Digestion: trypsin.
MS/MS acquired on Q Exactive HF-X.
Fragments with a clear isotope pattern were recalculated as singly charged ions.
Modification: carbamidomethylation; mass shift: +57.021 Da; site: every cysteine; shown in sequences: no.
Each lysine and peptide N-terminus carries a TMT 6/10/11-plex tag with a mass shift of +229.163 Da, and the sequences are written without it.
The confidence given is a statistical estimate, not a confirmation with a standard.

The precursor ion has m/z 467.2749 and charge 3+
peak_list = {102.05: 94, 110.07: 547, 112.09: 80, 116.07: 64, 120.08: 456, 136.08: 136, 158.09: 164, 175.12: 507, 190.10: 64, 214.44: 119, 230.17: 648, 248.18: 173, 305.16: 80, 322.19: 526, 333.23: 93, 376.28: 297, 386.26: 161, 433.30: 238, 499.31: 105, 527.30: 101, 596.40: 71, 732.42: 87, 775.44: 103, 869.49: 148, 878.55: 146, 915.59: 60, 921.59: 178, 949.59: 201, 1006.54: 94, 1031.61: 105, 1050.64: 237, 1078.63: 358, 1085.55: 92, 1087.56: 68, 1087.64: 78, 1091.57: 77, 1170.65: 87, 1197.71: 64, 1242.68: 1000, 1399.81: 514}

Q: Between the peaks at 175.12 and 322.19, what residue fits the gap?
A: For a gap of 147.07, the match is phenylalanine (F), with residue mass 147.07.

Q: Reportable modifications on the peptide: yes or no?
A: Modifications to report: none.

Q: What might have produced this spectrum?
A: {"SKFGAEFR": 0.98}

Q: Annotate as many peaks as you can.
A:
102.05,imm(E)
112.09,imm(R-NH3)
120.08,imm(F)
158.09,y1-NH3
175.12,y1
230.17,intact tag
305.16,y2-NH3
322.19,y2
878.55,b4
921.59,a5
949.59,b5
1050.64,a6
1078.63,b6
1399.81,p

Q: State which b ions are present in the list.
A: b4, b5 and b6.

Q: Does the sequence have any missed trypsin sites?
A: Missed cleavage count: 1; located after K2.